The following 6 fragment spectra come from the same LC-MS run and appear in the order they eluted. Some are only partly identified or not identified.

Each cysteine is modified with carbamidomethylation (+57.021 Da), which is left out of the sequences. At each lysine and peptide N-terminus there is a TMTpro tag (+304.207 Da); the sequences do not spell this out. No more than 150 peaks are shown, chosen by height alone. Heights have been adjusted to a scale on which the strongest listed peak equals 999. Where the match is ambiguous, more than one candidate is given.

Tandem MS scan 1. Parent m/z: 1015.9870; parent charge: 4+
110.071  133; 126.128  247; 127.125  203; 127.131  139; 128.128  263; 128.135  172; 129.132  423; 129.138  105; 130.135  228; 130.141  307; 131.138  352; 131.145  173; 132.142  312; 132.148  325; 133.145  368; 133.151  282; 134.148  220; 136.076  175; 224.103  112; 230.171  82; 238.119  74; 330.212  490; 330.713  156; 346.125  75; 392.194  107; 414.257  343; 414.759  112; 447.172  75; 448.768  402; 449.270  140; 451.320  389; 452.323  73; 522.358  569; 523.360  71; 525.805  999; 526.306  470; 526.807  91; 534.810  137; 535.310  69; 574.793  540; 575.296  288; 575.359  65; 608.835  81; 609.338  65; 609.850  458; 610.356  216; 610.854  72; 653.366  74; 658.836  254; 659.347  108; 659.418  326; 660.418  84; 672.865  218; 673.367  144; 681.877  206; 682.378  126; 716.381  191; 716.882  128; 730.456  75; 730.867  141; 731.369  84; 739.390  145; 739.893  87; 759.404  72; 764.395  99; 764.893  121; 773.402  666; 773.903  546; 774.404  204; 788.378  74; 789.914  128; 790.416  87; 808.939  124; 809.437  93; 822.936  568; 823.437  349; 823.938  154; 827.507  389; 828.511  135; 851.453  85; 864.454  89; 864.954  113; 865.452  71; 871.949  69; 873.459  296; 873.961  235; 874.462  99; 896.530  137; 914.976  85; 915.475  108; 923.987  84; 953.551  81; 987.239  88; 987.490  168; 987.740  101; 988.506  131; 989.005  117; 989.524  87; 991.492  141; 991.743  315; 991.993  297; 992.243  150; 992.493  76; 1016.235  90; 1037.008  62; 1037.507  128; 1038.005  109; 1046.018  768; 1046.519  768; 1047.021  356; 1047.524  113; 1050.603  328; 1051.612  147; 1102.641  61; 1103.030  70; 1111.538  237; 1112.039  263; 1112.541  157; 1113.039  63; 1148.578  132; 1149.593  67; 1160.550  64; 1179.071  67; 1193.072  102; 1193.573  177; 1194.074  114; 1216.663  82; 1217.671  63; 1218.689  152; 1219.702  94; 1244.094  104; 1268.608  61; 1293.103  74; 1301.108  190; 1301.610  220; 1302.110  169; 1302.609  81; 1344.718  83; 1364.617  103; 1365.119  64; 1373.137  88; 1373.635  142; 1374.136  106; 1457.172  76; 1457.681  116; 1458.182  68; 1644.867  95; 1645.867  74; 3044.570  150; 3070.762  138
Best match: NRPETSLNQSNVTTEDMYTN(deam)GSPAPGS(ph)PAHAK (0.90)
PTMs: deamidation on N20 and phosphorylation on S27; Theoretical neutral mass: 4059.9130 Da
Peak assignments: imm(H) (110.071) | reporter (126.128) | reporter (127.125) | reporter (127.131) | reporter (128.128) | reporter (128.135) | reporter (129.132) | reporter (129.138) | reporter (130.135) | reporter (130.141) | reporter (131.138) | reporter (131.145) | reporter (132.142) | reporter (132.148) | reporter (133.145) | reporter (133.151) | reporter (134.148) | imm(Y) (136.076) | y(3)(2+) (330.212) | y(3)(2+) iso1 (330.713) | internal-TED (346.125) | y(5)(2+) (414.257) | y(5)(2+) iso1 (414.759) | internal-TTED (447.172) | y(6)-H3PO4(2+) (448.768) | y(6)-H3PO4(2+) iso1 (449.270) | y(1) (451.320) | y(1) iso1 (452.323) | y(2) (522.358) | y(2) iso1 (523.360) | y(8)-H3PO4(2+) (525.805) | y(8)-H3PO4(2+) iso1 (526.306) | y(8)-H3PO4(2+) iso2 (526.807) | y(8)(2+) (574.793) | y(8)(2+) iso1 (575.296) | b(2) (575.359) | b(8)(2+) (608.835) | b(8)(2+) iso1 (609.338) | y(10)-H3PO4(2+) (609.850) | y(10)-H3PO4(2+) iso1 (610.356) | y(10)-H3PO4(2+) iso2 (610.854) | y(11)-H3PO4(2+) (653.366) | y(10)(2+) (658.836) | y(3) (659.418) | y(3) iso1 (660.418) | b(9)(2+) (672.865) | b(9)(2+) iso1 (673.367) | y(12)-H3PO4(2+) (681.877) | y(12)-H3PO4(2+) iso1 (682.378) | b(10)(2+) (716.381) | b(10)(2+) iso1 (716.882) | y(4) (730.456) | y(12)(2+) (730.867) | y(12)(2+) iso1 (731.369) | y(13)-H3PO4(2+) (739.390) | y(13)-H3PO4(2+) iso1 (739.893) | b(11)-H2O(2+) (764.395) | b(11)-NH3(2+) (764.893) | b(11)(2+) (773.402) | b(11)(2+) iso1 (773.903) | b(11)(2+) iso2 (774.404) | y(13)(2+) (788.378) | y(14)-H3PO4(2+) (789.914) | y(14)-H3PO4(2+) iso1 (790.416) | b(12)(2+) (822.936) | b(12)(2+) iso1 (823.437) | b(12)(2+) iso2 (823.938) | y(5) (827.507) | y(5) iso1 (828.511) | b(13)-H2O(2+) (864.454) | b(13)-NH3(2+) (864.954) | b(13)-NH3(2+) iso1 (865.452) | b(13)(2+) (873.459) | b(13)(2+) iso1 (873.961) | b(13)(2+) iso2 (874.462) | y(6)-H3PO4 (896.530) | b(14)-H2O(2+) (914.976) | b(14)-NH3(2+) (915.475) | b(14)(2+) (923.987) | y(7)-H3PO4 (953.551) | b(15)(2+) (988.506) | b(15)(2+) iso1 (989.005) | prec-H3PO4(4+) (991.492) | prec-H3PO4(4+) iso1 (991.743) | prec-H3PO4(4+) iso2 (991.993) | prec-H3PO4(4+) iso3 (992.243) | b(16)-H2O(2+) (1037.008) | b(16)-NH3(2+) (1037.507) | b(16)-NH3(2+) iso1 (1038.005) | b(16)(2+) (1046.018) | b(16)(2+) iso1 (1046.519) | b(16)(2+) iso2 (1047.021) | b(16)(2+) iso3 (1047.524) | y(8)-H3PO4 (1050.603) | y(8)-H3PO4 iso1 (1051.612) | b(17)-NH3(2+) (1103.030) | b(17)(2+) (1111.538) | b(17)(2+) iso1 (1112.039) | b(17)(2+) iso2 (1112.541) | b(17)(2+) iso3 (1113.039) | y(8) (1148.578) | b(18)(2+) (1193.072) | b(18)(2+) iso1 (1193.573) | b(18)(2+) iso2 (1194.074) | b(8) (1216.663) | b(8) iso1 (1217.671) | y(10)-H3PO4 (1218.689) | y(10)-H3PO4 iso1 (1219.702) | b(20)(2+) (1301.108) | b(20)(2+) iso1 (1301.610) | b(20)(2+) iso2 (1302.110) | b(20)(2+) iso3 (1302.609) | b(9) (1344.718) | b(22)-NH3(2+) (1364.617) | b(22)-NH3(2+) iso1 (1365.119) | b(22)(2+) (1373.137) | b(22)(2+) iso1 (1373.635) | b(22)(2+) iso2 (1374.136) | b(24)(2+) (1457.172) | b(24)(2+) iso1 (1457.681) | b(24)(2+) iso2 (1458.182) | b(12) (1644.867) | b(12) iso1 (1645.867)

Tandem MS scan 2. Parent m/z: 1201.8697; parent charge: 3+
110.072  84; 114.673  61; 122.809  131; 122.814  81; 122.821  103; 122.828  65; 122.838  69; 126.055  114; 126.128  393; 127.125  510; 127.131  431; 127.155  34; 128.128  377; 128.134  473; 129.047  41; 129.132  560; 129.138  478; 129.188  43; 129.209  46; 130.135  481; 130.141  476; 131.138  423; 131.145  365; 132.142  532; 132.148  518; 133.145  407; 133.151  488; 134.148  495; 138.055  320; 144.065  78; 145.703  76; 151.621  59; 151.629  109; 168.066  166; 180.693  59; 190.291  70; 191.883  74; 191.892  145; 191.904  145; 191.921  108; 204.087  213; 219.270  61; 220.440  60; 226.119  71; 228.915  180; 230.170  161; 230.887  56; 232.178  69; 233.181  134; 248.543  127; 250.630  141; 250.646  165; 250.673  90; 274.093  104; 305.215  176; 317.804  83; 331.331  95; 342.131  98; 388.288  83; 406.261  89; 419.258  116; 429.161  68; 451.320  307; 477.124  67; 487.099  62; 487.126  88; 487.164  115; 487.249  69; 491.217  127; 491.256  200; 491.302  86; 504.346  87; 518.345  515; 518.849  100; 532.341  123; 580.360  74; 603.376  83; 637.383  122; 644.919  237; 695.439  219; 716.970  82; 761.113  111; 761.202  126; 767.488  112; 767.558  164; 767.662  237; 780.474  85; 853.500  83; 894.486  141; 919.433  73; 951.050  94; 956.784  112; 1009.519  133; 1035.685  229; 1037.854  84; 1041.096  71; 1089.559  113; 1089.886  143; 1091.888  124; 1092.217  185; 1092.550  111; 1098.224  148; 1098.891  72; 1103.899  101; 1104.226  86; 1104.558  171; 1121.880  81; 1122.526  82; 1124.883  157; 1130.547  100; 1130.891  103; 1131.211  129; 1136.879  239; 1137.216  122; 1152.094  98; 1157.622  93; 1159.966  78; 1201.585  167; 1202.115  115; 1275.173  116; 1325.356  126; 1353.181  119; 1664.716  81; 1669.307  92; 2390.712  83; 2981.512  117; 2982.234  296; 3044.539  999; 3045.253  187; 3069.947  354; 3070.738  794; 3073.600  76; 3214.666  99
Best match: NLAKPGVTS(ph)TS(ph)DS(ph)EDEDDQEGEK (0.45); alternatively NLAKPGVTST(ph)S(ph)DS(ph)EDEDDQEGEK (0.40); alternatively anything else (0.15)
Peak assignments (first sequence): reporter (126.128) | reporter (127.125) | reporter (127.131) | reporter (128.128) | reporter (128.134) | reporter (129.132) | reporter (129.138) | reporter (130.135) | reporter (130.141) | reporter (131.138) | reporter (131.145) | reporter (132.142) | reporter (132.148) | reporter (133.145) | reporter (133.151) | reporter (134.148) | whole tag (305.215) | b(1) (419.258) | y(1) (451.320) | a(2) (504.346) | b(4)(2+) (518.345) | b(4)(2+) iso1 (518.849) | b(2) (532.341) | y(2) (580.360) | b(3) (603.376) | y(3) (637.383) | b(7)(2+) (644.919) | b(8)(2+) (695.439) | b(10)-H3PO4(2+) (780.474) | y(5) (894.486) | y(6) (1009.519) | b(4) (1035.685)

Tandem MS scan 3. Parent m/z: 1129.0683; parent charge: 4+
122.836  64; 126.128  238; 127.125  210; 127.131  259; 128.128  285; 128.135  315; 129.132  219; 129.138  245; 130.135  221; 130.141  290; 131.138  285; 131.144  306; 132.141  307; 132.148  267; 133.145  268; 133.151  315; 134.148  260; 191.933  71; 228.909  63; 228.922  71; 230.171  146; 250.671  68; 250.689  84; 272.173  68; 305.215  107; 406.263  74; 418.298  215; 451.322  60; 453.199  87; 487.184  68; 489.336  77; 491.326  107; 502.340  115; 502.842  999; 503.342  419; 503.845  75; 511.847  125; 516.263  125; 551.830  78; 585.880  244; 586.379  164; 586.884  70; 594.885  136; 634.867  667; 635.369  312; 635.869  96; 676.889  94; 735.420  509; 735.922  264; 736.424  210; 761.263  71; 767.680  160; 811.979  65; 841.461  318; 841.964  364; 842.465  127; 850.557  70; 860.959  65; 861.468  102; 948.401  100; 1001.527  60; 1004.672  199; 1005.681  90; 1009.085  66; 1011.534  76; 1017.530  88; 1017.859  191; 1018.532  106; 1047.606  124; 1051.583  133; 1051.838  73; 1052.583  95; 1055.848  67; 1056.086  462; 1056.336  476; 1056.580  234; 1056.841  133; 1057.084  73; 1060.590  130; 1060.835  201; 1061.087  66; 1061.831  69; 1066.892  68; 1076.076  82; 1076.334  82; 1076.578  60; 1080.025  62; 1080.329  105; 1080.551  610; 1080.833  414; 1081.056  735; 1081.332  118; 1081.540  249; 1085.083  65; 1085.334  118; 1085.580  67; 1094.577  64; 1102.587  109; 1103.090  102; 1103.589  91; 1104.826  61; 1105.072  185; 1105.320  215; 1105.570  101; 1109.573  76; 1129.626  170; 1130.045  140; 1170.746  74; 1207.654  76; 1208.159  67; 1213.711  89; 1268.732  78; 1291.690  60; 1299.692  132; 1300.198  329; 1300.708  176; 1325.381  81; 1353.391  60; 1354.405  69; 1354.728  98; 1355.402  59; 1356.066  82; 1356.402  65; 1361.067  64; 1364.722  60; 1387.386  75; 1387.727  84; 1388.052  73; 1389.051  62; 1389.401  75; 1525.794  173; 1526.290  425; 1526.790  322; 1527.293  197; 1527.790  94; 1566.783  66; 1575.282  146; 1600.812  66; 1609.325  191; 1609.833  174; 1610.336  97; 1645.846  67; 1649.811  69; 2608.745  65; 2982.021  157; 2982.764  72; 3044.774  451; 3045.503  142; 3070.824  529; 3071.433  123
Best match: IAKT(ph)PS(ph)PPEEPSPLPS(ph)PTASPNHTLAPASPAPVRPR (0.35); alternatively IAKT(ph)PS(ph)PPEEPSPLPSPTAS(ph)PNHTLAPASPAPVRPR (0.25); alternatively IAKT(ph)PS(ph)PPEEPS(ph)PLPSPTASPNHTLAPASPAPVRPR (0.10); alternatively anything else (0.30)
Peak assignments (first sequence): reporter (126.128) | reporter (127.125) | reporter (127.131) | reporter (128.128) | reporter (128.135) | reporter (129.132) | reporter (129.138) | reporter (130.135) | reporter (130.141) | reporter (131.138) | reporter (131.144) | reporter (132.141) | reporter (132.148) | reporter (133.145) | reporter (133.151) | reporter (134.148) | y(2) (272.173) | whole tag (305.215) | b(1) (418.298) | internal-PPEE (453.199) | b(2) (489.336) | b(4)-H3PO4(2+) (502.842) | b(4)-H3PO4(2+) iso1 (503.342) | b(4)-H3PO4(2+) iso2 (503.845) | b(4)(2+) (551.830) | b(6)-H3PO4(2+) (634.867) | b(6)-H3PO4(2+) iso1 (635.369) | b(6)-H3PO4(2+) iso2 (635.869) | y(14)(2+) (735.420) | y(14)(2+) iso1 (735.922) | y(14)(2+) iso2 (736.424) | b(10)-H3PO4(2+) (860.959) | b(10)-H3PO4(2+) iso1 (861.468) | b(13)-H3PO4(2+) (1001.527) | b(4)-H3PO4 (1004.672) | b(4)-H3PO4 iso1 (1005.681) | y(10) (1047.606) | y(12)-H2O (1213.711) | b(6)-H3PO4 (1268.732)

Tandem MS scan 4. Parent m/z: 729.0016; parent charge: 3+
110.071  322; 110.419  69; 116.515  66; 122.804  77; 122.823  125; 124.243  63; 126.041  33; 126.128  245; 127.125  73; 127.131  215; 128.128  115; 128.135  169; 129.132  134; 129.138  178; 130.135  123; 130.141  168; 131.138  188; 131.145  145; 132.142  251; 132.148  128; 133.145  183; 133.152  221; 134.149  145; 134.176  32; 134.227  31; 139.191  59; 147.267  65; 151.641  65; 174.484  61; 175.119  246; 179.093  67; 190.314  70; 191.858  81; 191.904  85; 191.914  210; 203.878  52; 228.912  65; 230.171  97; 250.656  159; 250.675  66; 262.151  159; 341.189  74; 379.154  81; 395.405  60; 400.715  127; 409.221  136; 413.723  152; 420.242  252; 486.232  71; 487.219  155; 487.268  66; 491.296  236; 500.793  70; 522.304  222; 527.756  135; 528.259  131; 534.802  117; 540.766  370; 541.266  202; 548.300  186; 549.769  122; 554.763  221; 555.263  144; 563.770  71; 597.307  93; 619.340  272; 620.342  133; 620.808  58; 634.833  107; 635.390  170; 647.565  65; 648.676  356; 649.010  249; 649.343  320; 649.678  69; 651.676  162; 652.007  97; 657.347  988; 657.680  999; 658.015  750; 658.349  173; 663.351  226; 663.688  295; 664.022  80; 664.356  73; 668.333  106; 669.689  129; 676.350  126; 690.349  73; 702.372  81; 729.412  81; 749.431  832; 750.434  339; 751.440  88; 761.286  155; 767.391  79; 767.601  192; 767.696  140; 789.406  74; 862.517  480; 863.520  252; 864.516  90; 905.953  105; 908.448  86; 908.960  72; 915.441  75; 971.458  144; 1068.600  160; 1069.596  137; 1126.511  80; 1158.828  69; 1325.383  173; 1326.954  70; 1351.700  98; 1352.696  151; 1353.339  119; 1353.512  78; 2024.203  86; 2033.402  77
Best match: DQAT(ph)SMS(ph)HINLLFSR selected as M+1 (0.50); alternatively DQATS(ph)MS(ph)HINLLFSR selected as M+1 (0.45)
Peak assignments (first sequence): imm(H) (110.071) | reporter (126.128) | reporter (127.125) | reporter (127.131) | reporter (128.128) | reporter (128.135) | reporter (129.132) | reporter (129.138) | reporter (130.135) | reporter (130.141) | reporter (131.138) | reporter (131.145) | reporter (132.142) | reporter (132.148) | reporter (133.145) | reporter (133.152) | reporter (134.149) | y(1) (175.119) | y(2) (262.151) | y(3) (409.221) | b(1) (420.242) | y(4) (522.304) | y(9)-H3PO4(2+) (534.802) | b(2) (548.300) | b(3) (619.340) | b(3) iso1 (620.342) | y(5) (635.390) | b(4)-H3PO4 (702.372) | y(6) (749.431) | y(6) iso1 (750.434) | y(6) iso2 (751.440) | b(5)-H3PO4 (789.406) | y(7) (862.517) | y(7) iso1 (863.520) | y(7) iso2 (864.516) | y(9)-H3PO4 (1068.600) | y(9)-H3PO4 iso1 (1069.596)

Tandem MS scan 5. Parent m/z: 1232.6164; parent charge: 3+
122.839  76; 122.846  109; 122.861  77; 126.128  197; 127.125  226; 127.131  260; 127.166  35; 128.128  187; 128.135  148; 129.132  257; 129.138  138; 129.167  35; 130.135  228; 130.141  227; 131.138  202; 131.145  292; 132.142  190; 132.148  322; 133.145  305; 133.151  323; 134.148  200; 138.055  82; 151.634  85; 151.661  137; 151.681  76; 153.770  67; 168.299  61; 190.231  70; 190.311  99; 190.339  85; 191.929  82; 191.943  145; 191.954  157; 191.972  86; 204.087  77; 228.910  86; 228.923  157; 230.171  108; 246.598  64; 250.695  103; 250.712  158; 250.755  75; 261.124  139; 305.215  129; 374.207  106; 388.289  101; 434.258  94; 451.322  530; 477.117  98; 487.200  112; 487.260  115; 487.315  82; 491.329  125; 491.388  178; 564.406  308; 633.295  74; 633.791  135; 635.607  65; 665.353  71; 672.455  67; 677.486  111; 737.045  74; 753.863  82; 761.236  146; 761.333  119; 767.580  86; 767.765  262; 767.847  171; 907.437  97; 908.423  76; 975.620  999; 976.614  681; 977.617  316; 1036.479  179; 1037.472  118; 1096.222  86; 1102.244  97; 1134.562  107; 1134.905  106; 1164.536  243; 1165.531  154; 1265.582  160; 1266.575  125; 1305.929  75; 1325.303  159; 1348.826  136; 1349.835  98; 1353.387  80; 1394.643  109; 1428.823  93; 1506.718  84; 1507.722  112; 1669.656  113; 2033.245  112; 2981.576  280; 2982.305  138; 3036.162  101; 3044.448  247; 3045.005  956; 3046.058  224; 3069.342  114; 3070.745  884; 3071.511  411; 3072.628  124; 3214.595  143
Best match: ETENEEQTQLTQNAVS(ph)CPYLPSNLLK selected as M+1 (0.70); alternatively ETENEEQTQLT(ph)QNAVSCPYLPSNLLK selected as M+1 (0.15); alternatively anything else (0.15)
Peak assignments (first sequence): reporter (126.128) | reporter (127.125) | reporter (127.131) | reporter (128.128) | reporter (128.135) | reporter (129.132) | reporter (129.138) | reporter (130.135) | reporter (130.141) | reporter (131.138) | reporter (131.145) | reporter (132.142) | reporter (132.148) | reporter (133.145) | reporter (133.151) | reporter (134.148) | whole tag (305.215) | internal-PYL (374.207) | b(1) (434.258) | y(1) (451.322) | y(2) (564.406) | y(3) (677.486) | b(5) (907.437) | y(6) (975.620) | b(6) (1036.479) | b(7) (1164.536) | b(7) iso1 (1165.531) | b(8) (1265.582) | b(8) iso1 (1266.575) | y(9) (1348.826) | y(9) iso1 (1349.835) | b(10) (1506.718) | y(23)-NH3(2+) (1507.722)

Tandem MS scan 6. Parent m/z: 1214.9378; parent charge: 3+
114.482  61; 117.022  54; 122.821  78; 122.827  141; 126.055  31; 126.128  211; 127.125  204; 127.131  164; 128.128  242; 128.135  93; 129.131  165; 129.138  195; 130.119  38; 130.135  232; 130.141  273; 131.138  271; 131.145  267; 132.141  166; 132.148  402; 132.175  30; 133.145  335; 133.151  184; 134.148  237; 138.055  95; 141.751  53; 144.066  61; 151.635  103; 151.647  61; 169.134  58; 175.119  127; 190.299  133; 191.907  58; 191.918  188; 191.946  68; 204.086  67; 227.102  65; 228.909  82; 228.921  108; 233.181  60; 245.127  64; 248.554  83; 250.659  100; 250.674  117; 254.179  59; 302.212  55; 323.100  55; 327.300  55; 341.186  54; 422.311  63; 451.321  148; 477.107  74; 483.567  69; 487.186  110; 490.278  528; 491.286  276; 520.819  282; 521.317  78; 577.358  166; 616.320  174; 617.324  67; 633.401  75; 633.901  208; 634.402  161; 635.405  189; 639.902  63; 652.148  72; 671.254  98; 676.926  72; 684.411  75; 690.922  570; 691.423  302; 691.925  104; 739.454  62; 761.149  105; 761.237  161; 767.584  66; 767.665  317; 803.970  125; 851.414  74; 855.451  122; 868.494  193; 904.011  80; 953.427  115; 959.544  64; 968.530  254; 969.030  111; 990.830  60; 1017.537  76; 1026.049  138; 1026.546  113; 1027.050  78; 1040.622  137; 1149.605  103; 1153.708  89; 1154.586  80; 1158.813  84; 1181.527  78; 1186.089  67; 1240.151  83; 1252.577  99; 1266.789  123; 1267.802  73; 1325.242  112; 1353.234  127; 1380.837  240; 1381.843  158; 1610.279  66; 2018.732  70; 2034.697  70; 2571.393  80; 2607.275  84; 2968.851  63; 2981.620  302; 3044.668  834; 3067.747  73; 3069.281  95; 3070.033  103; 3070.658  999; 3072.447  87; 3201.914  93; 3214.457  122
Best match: SKTDLLNPEEAEDQLADIAS(ph)VGS(ph)PFAR selected as M+1 (0.90); alternatively SKTDLLNPEEAEDQ(deam)LADIAS(ph)VGS(ph)PFAR (0.10)
PTMs: phosphorylation on S20 and phosphorylation on S23; Theoretical neutral mass: 3640.7560 Da
Peak assignments (first sequence): reporter (126.128) | reporter (127.125) | reporter (127.131) | reporter (128.128) | reporter (128.135) | reporter (129.131) | reporter (129.138) | reporter (130.135) | reporter (130.141) | reporter (131.138) | reporter (131.145) | reporter (132.141) | reporter (132.148) | reporter (133.145) | reporter (133.151) | reporter (134.148) | y(1) (175.119) | y(4) (490.278) | y(4) iso1 (491.286) | b(4)(2+) (520.819) | b(4)(2+) iso1 (521.317) | b(5)(2+) (577.358) | y(6)-H3PO4 (616.320) | y(6)-H3PO4 iso1 (617.324) | b(6)(2+) (633.901) | b(6)(2+) iso1 (634.402) | internal-PEEAED (671.254) | b(7)(2+) (690.922) | b(7)(2+) iso1 (691.423) | b(7)(2+) iso2 (691.925) | b(8)(2+) (739.454) | b(9)(2+) (803.970) | b(10)(2+) (868.494) | b(11)(2+) (904.011) | y(9)-H3PO4 (953.427) | b(12)(2+) (968.530) | b(12)(2+) iso1 (969.030) | b(13)-NH3(2+) (1017.537) | b(13)(2+) (1026.049) | b(13)(2+) iso1 (1026.546) | b(13)(2+) iso2 (1027.050) | b(4) (1040.622) | b(5) (1153.708) | y(12)-H3PO4 (1252.577) | b(6) (1266.789) | b(6) iso1 (1267.802) | b(7) (1380.837) | b(7) iso1 (1381.843)

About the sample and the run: The sample derives from Mus musculus. Sample conditions: material: whole brain; time: postnatal day 21; extract: phosphopeptide immunoaffinity enrichment. The digestion used trypsin. Mass spectrometer Orbitrap Fusion, fragmentation HCD.